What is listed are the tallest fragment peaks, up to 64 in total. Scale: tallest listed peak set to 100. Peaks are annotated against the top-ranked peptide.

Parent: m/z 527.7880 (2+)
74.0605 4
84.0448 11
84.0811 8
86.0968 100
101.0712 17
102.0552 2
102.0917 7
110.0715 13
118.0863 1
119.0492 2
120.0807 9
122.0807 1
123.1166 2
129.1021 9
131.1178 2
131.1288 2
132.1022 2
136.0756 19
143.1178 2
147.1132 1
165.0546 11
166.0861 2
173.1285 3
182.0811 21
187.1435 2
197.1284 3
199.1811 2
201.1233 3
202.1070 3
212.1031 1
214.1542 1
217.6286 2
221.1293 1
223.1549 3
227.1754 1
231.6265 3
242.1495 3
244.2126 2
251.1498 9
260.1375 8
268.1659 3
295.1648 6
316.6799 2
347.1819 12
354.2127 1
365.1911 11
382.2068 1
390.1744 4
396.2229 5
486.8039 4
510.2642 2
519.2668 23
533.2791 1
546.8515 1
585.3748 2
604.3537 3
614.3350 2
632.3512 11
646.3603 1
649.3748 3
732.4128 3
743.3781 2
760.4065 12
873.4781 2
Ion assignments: 84.0448 is imm(Q-NH3), 86.0968 is imm(L/I), 101.0712 is imm(Q), 110.0715 is imm(H), 136.0756 is imm(Y), 182.0811 is y1, 212.1031 is int. NP, 214.1542 is int. LQ-CO, 223.1549 is a2, 231.6265 is b4++, 242.1495 is int. LQ, 251.1498 is b2, 260.1375 is b5++, 268.1659 is int. PGL, 295.1648 is y2, 316.6799 is b6++, 347.1819 is b3-H2O, 365.1911 is b3, 382.2068 is int. LNPG, 396.2229 is int. PGLQ, 519.2668 is b5, 604.3537 is a6, 614.3350 is b6-H2O, 632.3512 is b6, 732.4128 is a7, 743.3781 is b7-NH3, 760.4065 is b7
Best candidate: HLNPGLQLY
Assignment confidence: 99%
Mods: none | Molecular formula: C49H75N13O13 | Calculated mass: 1053.5607 Da | Precursor mass error: +0.7 ppm | Backbone bonds with an ion: 7 of 8 | Source protein: Arf-GAP with coiled-coil, ANK repeat and PH domain-containing protein 2 (ACAP2, Q15057) | Location: 603-611 | Taxon: Homo sapiens

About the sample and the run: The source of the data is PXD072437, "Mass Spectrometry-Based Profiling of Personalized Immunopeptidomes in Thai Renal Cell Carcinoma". Taxonomy: Homo sapiens. Sample details: material: kidney tumour tissue; clinical group: renal cell carcinoma; extract: HLA class I immunopeptides (W6/32 immunoprecipitation); fraction: 4. The analysis was done without digesting the sample with a protease. The experiment used Q Exactive HF as its mass spectrometer.